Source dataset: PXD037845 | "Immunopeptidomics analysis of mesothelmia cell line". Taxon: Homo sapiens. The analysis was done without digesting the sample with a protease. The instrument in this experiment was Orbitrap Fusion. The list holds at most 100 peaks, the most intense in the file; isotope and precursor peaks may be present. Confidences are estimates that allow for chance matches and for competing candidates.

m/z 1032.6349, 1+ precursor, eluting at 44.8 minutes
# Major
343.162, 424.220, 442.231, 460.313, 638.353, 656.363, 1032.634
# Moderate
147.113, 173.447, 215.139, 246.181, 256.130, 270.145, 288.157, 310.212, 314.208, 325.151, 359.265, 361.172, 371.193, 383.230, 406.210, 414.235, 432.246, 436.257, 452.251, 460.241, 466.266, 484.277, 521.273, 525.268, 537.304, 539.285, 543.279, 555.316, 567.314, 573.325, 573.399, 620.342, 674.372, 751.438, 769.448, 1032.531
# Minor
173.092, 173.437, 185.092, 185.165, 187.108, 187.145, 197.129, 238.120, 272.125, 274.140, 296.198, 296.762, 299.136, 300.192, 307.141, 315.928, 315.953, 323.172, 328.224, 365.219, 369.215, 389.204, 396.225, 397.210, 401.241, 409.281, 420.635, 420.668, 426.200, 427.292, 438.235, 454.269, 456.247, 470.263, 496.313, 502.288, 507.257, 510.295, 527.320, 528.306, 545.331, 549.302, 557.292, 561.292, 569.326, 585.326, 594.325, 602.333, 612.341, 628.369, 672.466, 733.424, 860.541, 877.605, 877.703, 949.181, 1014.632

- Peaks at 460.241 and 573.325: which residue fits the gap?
  Here the gap is 113.084, a match for leucine or isoleucine (L/I) with its residue mass of 113.084.

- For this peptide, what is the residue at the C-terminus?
  Lysine (K).

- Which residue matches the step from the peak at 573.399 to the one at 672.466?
  Spacing 99.067 -> valine (V), residue mass 99.068.

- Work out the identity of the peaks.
  147.113 = y1 | 246.181 = y2 | 359.265 = y3 | 460.313 = y4 | 573.399 = y5 | 672.466 = y6 | 860.541 = y8 | 173.092 = b2 | 274.140 = b3 | 361.172 = b4 | 460.241 = b5 | 573.325 = b6 | 674.372 = b7 | 442.231 = b5-H2O | 555.316 = b6-H2O | 656.363 = b7-H2O | 769.448 = b8-H2O | 432.246 = a5 | 545.331 = a6 | 1032.634 = p | 270.145 = internal TSV-H2O | 288.157 = internal TSV | 296.198 = internal VIT-H2O | 300.192 = internal SVI | 310.212 = internal ITI-H2O | 314.208 = internal VIT | 328.224 = internal ITI | 389.204 = internal TTSV | 401.241 = internal TSVI | 427.292 = internal VITI

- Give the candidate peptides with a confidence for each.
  {"ATTSVITIVK": "99%"}